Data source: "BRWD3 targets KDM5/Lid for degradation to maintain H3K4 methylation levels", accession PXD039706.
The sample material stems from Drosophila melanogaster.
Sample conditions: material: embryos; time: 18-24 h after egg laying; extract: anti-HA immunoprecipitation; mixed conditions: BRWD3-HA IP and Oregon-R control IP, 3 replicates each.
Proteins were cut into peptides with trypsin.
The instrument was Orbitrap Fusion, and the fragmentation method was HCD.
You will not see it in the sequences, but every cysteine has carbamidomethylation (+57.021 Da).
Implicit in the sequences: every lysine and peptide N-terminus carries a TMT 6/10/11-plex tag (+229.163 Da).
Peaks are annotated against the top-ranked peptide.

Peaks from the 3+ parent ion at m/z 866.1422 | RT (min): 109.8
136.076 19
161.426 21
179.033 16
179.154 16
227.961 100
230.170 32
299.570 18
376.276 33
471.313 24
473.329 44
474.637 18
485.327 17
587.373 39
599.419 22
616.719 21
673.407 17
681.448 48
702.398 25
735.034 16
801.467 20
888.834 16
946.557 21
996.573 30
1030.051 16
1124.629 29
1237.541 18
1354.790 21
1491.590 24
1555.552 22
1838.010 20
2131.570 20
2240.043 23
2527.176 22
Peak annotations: 376.276 y1 +K | 473.329 y2 +P | 587.373 y3 +N | 702.398 y4 +D | 801.467 y5 +V | 471.313 b2 +IQ | 681.448 b4 +PL | 996.573 b6 +WE | 1124.629 b7 +Q | 230.170 intact tag
Leading candidate: IQPLWEQLAEIMNVDNPK
Estimated probability: 99%
Monoisotopic mass: 2595.4136 Da
Cleavages seen: 9 of 17
Protein match: Thioredoxin domain-containing protein 5 homolog (prtp, Q9VYV3)
Residues: 71-88
Neutral mass: 2595.405 Da